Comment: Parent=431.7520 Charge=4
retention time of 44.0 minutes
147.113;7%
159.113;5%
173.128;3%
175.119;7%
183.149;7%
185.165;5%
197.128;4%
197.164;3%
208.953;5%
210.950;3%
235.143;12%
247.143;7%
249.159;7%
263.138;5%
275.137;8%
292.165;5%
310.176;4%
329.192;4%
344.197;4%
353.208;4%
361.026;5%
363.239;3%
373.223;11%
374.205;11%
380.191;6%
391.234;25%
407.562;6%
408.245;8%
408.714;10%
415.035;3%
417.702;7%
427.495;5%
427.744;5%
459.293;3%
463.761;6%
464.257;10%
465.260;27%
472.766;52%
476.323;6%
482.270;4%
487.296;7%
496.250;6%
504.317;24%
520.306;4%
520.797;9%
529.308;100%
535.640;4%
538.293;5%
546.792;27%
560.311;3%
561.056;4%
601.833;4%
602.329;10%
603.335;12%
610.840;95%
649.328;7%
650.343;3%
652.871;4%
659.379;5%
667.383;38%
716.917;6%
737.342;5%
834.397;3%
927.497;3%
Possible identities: {"KYVIYIERVQREK": "99%"}
Modifications: none
Calculated mass: 1722.9781 Da
Intensity explained: 70%
Identified fragments: [(147.113, "y1"), (560.311, "y4"), (659.379, "y5"), (408.245, "y6(2+)"), (472.766, "y7(2+)"), (529.308, "y8(2+)"), (353.208, "y8(3+)"), (610.840, "y9(2+)"), (407.562, "y9(3+)"), (716.917, "y11(2+)"), (292.165, "b2"), (391.234, "b3"), (504.317, "b4"), (667.383, "b5"), (927.497, "y7-17"), (463.761, "y7-18(2+)"), (464.257, "y7-17(2+)"), (520.306, "y8-18(2+)"), (520.797, "y8-17(2+)"), (601.833, "y9-18(2+)"), (602.329, "y9-17(2+)"), (275.137, "b2-17"), (373.223, "b3-18"), (374.205, "b3-17"), (487.296, "b4-17"), (363.239, "a3"), (476.323, "a4"), (427.495, "prec-17(4+)"), (235.143, "internal YV-28"), (263.138, "internal YV"), (427.744, "prec-17(4+) M+1")]

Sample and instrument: Species of origin: Homo sapiens. Experimental condition: strain: NB4; material: cells; medium: RPMI-1640; method: label-free nanoLC-MS/MS, Q Exactive, Top10 HCD. Proteins were subjected to digestion with trypsin. Spectra were acquired by HCD fragmentation.